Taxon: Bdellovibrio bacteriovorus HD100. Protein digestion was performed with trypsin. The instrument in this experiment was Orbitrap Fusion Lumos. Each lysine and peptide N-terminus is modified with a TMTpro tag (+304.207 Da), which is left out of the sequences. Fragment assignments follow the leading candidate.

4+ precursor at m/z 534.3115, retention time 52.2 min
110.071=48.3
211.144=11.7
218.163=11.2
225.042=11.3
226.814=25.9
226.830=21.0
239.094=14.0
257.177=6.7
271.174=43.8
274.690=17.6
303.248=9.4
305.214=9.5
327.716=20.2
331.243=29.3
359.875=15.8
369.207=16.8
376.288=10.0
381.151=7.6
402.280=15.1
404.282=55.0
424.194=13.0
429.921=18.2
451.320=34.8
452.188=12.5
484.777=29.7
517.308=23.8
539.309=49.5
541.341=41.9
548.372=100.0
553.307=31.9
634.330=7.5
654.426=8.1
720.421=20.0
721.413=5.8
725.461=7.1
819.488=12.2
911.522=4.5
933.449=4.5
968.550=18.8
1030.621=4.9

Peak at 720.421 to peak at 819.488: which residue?
The gap comes to 99.067. The residue that fits is valine (V), residue mass 99.068.

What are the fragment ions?
110.071  H immonium
211.144  internal PI
271.174  b2++
274.690  y2++
305.214  intact tag
327.716  b3++
369.207  b8+++
376.288  a1+
381.151  internal GEGH
404.282  b1+
451.320  y1+
484.777  b7++
541.341  b2+
548.372  y2+
553.307  b8++
654.426  b3+
720.421  y4+
725.461  b4+
819.488  y5+
911.522  b6+
968.550  b7+

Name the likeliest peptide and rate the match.
VHLAGEGHPIVGDPK
Match confidence: 99%